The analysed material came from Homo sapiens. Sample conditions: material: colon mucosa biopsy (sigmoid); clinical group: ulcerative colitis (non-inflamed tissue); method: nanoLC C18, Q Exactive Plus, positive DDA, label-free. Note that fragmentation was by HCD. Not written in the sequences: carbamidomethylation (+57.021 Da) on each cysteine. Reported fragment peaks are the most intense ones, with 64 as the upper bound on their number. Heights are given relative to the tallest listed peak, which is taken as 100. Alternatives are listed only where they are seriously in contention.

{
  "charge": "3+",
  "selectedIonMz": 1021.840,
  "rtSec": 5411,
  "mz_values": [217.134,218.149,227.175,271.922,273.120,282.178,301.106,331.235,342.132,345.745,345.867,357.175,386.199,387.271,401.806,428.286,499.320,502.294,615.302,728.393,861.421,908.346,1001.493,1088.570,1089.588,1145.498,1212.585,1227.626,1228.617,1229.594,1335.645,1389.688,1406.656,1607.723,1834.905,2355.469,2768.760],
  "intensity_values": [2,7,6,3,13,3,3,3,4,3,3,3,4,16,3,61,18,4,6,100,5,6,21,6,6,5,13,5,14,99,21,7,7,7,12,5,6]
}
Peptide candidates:
1. NHEKYDNSLKIISNASCTTNCLAPLAK selected as M+1 (90%)
Elemental formula: C129H212N38O44S2
Calculated mass: 3061.4961 Da
Intensity explained: 72%
Backbone bonds with an ion: 9 of 26
Neutral mass: 3062.498 Da (M+1 peak)
Residues the ladder does not order: N1-K10, S13-N14, S16-C17, T18-L22, A26-K27
Peak annotations: y(2) (218.149), y(3) (331.235), y(4) (428.286), y(5) (499.320), y(10) (1088.570), y(12) (1335.645), y(13) (1406.656), y(15) (1607.723), b(10) (1229.594), b(10)^2 (615.302), b(12)^2 (728.393), b(10)-NH3 (1212.585), internal II (227.175), internal SNA (273.120)